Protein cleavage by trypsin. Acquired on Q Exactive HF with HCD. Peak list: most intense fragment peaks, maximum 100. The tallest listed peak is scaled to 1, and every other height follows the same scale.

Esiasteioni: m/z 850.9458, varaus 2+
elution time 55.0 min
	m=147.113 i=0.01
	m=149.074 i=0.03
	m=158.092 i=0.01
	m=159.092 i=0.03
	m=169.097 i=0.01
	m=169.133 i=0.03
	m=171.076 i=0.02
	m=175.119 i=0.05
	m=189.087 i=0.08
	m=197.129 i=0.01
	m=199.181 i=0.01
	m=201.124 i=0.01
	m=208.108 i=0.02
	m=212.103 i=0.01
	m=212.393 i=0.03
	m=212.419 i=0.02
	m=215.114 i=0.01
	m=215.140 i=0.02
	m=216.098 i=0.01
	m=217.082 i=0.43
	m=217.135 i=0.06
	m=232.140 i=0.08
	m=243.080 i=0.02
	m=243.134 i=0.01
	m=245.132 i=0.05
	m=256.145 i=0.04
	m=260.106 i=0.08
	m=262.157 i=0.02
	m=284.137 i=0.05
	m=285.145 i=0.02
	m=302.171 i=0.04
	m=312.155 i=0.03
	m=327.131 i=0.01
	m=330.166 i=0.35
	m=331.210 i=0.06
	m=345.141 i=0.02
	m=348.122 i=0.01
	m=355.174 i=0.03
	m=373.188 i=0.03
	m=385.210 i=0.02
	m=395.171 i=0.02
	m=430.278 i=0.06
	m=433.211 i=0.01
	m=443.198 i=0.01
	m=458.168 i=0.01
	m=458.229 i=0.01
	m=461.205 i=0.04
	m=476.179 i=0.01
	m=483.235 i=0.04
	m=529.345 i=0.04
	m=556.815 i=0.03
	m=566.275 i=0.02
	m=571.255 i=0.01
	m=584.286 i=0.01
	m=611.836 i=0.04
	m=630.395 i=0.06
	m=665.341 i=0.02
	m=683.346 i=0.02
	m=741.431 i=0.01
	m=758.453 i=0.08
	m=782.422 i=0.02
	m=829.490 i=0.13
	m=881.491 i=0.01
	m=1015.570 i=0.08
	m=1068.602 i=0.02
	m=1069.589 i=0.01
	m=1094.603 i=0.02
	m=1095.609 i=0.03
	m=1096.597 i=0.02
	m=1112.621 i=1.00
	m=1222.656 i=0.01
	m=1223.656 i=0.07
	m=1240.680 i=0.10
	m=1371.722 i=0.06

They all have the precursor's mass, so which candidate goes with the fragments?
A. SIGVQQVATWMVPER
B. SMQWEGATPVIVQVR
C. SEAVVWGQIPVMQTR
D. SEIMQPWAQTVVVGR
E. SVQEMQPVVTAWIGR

Candidate D: SEIMQPWAQTVVVGR. Matched ions (b and y): 2 for A, 1 for B, 2 for C, 16 for D and 2 for E.

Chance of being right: 0.99
Fragment assignments: 1112.62 is y10 | 217.08 is b2 | 330.17 is b3 | 829.49 is y8 | 1240.68 is y11 | 1015.57 is y9 | 232.14 is y2 | 189.09 is a2 | 260.11 is internal MQ | 758.45 is y7 | 1223.66 is y11-NH3 | 1371.72 is y12 | 430.28 is y4 | 630.40 is y6 | 331.21 is y3 | 217.14 is internal IM-CO | 175.12 is y1 | 284.14 is internal PW | 245.13 is internal IM | 611.84 is y11-H2O 2+ | 302.17 is a3 | 461.21 is b4 | 256.15 is internal PW-CO | 483.24 is internal QPWA | 529.35 is y5 | 355.17 is internal PWA | 556.82 is y10 2+ | 159.09 is Imm-W | 373.19 is internal IMQ | 312.16 is b3-H2O | 683.35 is internal PWAQTV | 1094.60 is y10-H2O | 215.14 is internal EI-CO | 243.13 is internal EI | 158.09 is y1-NH3 | 571.26 is b5-H2O | 741.43 is y7-NH3 | 584.29 is internal PWAQT | 433.21 is a4 | 201.12 is internal TV | 443.20 is b4-H2O | 215.11 is y2-NH3